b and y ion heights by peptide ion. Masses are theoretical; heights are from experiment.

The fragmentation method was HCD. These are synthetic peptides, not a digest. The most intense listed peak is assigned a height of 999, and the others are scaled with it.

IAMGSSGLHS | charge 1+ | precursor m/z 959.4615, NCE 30
mz[185.1284] = 50 <b2>
mz[243.1088] = 999 <y2>
mz[356.1928] = 130 <y3>
mz[373.1904] = 40 <b4>
mz[413.2143] = 260 <y4>
mz[460.2224] = 40 <b5>
mz[500.2463] = 230 <y5>
mz[547.2545] = 20 <b6>
mz[587.2784] = 120 <y6>
mz[604.2759] = 230 <b7>
mz[644.2998] = 260 <y7>
mz[717.3600] = 170 <b8>
mz[775.3403] = 320 <y8>
mz[846.3774] = 140 <y9>
mz[854.4189] = 470 <b9>

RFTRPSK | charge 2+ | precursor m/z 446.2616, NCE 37
mz[147.1128] = 749 <y1>
mz[234.1448] = 500 <y2>
mz[281.1664] = 874 <b4++>
mz[329.6928] = 250 <b5++>
mz[331.1976] = 749 <y3>
mz[373.2088] = 749 <b6++>
mz[405.2245] = 375 <b3>
mz[561.3256] = 250 <b4>
mz[588.3464] = 749 <y5>
mz[735.4148] = 999 <y6>
mz[745.4104] = 375 <b6>

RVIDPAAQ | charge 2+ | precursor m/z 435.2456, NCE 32
mz[147.0764] = 639 <y1>
mz[218.1135] = 220 <y2>
mz[256.1768] = 20 <b2>
mz[291.1739] = 140 <b5++>
mz[326.6925] = 20 <b6++>
mz[362.2110] = 20 <b7++>
mz[369.2609] = 40 <b3>
mz[386.2034] = 10 <y4>
mz[484.2878] = 999 <b4>
mz[581.3406] = 210 <b5>
mz[652.3777] = 679 <b6>
mz[723.4148] = 539 <b7>